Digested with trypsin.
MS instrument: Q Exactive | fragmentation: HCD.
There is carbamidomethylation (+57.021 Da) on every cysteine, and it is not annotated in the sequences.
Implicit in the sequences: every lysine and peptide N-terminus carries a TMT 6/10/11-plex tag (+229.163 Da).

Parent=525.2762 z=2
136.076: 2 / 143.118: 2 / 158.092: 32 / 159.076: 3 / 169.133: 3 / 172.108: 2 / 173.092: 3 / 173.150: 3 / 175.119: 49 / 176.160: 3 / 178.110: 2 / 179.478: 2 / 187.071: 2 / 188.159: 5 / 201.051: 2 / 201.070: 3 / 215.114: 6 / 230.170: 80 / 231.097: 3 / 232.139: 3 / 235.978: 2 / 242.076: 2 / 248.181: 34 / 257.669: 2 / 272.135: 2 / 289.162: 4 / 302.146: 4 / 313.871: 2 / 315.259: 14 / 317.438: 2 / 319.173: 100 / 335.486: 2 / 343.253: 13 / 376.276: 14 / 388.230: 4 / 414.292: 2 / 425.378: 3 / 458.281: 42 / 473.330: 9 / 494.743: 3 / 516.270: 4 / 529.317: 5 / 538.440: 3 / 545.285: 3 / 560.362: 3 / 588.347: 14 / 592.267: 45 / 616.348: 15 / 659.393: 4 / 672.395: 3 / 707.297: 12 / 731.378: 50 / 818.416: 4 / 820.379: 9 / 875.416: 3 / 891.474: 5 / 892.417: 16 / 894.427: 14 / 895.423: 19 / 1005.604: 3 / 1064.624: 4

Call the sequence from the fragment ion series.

For the precursor at m/z 525.2762 in charge state 2+, the neutral mass is 1048.538 Da.

y series | from C-terminus | start H2O + H+ (19.018):
y1 175.119: +156.101 = R
y2 232.139: +57.020 = G
y3 319.173: +87.034 = S
y? 592.267: +273.094 = possibly S + W
y? 707.297: +115.030 = D
Interval from the last y ion to the full peptide (MH+): 342.25 = L/I with the terminal +229.16

b series from the N-terminal end, starting value H+ (1.007):
b1 343.253: +342.246 = L/I with the terminal +229.16
b2 458.281: +115.028 = D
b3 529.317: +71.036 = A
b4 616.348: +87.031 = S
b5 731.378: +115.030 = D
b6 818.416: +87.038 = S
From the end of the b ladder to the whole peptide (MH+, less water): 213.12 = possibly G + R, or N + V

It matches LDASDSGR, which is 1048.535 Da by calculation. These steps cannot tell L from I.

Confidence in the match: 0.99
Peak labels: 158.09 = y1-NH3+, 159.08 = int AS, 175.12 = y1+, 187.07 = int DA, 215.11 = y2-NH3+, 230.17 = cleaved tag, 232.14 = y2+, 302.15 = y3-NH3+, 315.26 = a1+, 319.17 = y3+, 343.25 = b1+, 458.28 = b2+, 516.27 = precursor-H2O++, 529.32 = b3+, 592.27 = y6+, 616.35 = b4+, 707.30 = y7+, 731.38 = b5+, 818.42 = b6+